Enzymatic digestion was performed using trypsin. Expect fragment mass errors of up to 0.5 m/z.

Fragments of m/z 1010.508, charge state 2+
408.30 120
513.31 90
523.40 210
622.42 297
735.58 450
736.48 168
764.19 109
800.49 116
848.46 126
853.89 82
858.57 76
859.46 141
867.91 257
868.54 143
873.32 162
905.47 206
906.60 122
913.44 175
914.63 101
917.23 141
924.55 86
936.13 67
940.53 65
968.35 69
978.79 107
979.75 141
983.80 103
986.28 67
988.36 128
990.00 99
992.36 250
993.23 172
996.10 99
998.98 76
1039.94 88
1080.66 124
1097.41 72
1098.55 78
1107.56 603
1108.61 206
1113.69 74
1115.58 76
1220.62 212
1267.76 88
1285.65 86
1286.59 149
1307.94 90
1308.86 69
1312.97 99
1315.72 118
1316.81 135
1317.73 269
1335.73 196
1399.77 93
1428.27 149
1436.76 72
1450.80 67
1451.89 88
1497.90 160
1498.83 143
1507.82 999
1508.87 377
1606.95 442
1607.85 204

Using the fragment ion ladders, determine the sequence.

The 2+ precursor at m/z 1010.508 corresponds to a neutral mass of 2019.001 Da.

y series, C-terminal end first, starting from the mass of water plus a proton (19.018):
y? 408.30: +389.28 = residues not identified by this step
y? 523.40: +115.10 = D
y? 622.42: +99.02 = V
y? 735.58: +113.16 = L/I
y? 848.46: +112.88 = L/I
y? 905.47: +57.01 = G
y? 1107.56: +202.09 = a gap that may be A + M, or C + V, or D + S, or T + T (this step gives no order)
y? 1220.62: +113.06 = L/I
y? 1335.73: +115.11 = D
y? 1450.80: +115.07 = D
y? 1507.82: +57.02 = G
y? 1606.95: +99.13 = V
The gap from the last y ion to the whole peptide (MH+) is 413.06, which corresponds to residues not identified by this step

Start at 1.007 (a proton) and follow the b series from the N-terminus:
b? 513.31: +512.30 = residues not identified by this step
b? 800.49: +287.18 = a gap that may be M + R, or T + W (this step gives no order)
b? 913.44: +112.95 = L/I
b? 1115.58: +202.14 = a gap that may be A + M, or C + V, or D + S, or T + T (this step gives no order)
b? 1285.65: +170.07 = a gap that may be A + V, or G + L/I (this step gives no order)
b? 1497.90: +212.25 = a gap that may be D + P, or L/I + V (this step gives no order)

These steps get as far as <413.06>VGDDL<202.14>GLLVD<389.28>, leaving the gaps open. Mass does not tell L from I, so L stands for either.

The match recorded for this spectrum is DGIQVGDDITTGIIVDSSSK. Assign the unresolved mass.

The gap of 413.06 is DGIQ, calculated 413.191.
The gap of 202.14 is TT, calculated 202.095.
The gap of 389.28 is SSSK, calculated 389.191.
The whole peptide comes to 2019.001 Da, against 2019.001 measured.

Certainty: 0.99
Fragment matches: 408.30: y4, 513.31: b5, 523.40: y5, 622.42: y6, 735.58: y7, 736.48: y7 13C, 800.49: b8, 848.46: y8, 867.91: y17^2+, 905.47: y9, 906.60: y9 13C, 913.44: b9, 914.63: b9 13C, 924.55: y18^2+, 1097.41: b11-H2O, 1098.55: b11-NH3, 1107.56: y11, 1108.61: y11 13C, 1115.58: b11, 1220.62: y12, 1267.76: b13-H2O, 1285.65: b13, 1317.73: y13-H2O, 1335.73: y13, 1450.80: y14, 1497.90: b15, 1498.83: b15 13C, 1507.82: y15, 1508.87: y15 13C, 1606.95: y16, 1607.85: y16 13C